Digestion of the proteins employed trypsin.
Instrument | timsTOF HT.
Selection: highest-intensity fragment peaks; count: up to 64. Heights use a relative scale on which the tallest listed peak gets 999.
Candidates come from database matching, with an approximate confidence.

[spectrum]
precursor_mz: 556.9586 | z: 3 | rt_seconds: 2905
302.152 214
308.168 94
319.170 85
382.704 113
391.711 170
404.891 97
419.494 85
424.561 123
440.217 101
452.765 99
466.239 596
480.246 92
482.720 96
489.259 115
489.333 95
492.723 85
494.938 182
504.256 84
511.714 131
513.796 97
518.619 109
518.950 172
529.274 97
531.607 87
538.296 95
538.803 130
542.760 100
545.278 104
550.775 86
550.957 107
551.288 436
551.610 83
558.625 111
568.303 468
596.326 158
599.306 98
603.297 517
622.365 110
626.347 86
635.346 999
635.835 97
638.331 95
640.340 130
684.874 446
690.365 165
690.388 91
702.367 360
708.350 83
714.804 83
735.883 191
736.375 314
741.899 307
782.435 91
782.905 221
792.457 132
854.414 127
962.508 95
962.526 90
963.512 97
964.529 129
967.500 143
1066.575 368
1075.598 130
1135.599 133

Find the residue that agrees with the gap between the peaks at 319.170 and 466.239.
Delta = 147.069; match: phenylalanine (F) (residue mass 147.068).

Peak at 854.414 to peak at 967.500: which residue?
The two peaks differ by 113.086; this matches leucine or isoleucine (L/I), residue mass 113.084.

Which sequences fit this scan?
DANVGHLFLVHFSGR
Confidence in the match: 99%
Alternative assignments: none

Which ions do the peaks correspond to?
y3 = 319.170, y4 = 466.239, y5 = 603.297, y5 2+ = 302.152, y6 = 702.367, y8 = 962.526, y9 = 1075.598, y9 2+ = 538.296, y11 2+ = 635.346, y12 2+ = 684.874, y13 2+ = 741.899, y13 3+ = 494.938, b8 = 854.414, b9 = 967.500, b10 = 1066.575, y11-H2O 2+ = 626.347, precursor-H2O 3+ = 550.957, precursor-NH3 3+ = 551.288, GHL internal = 308.168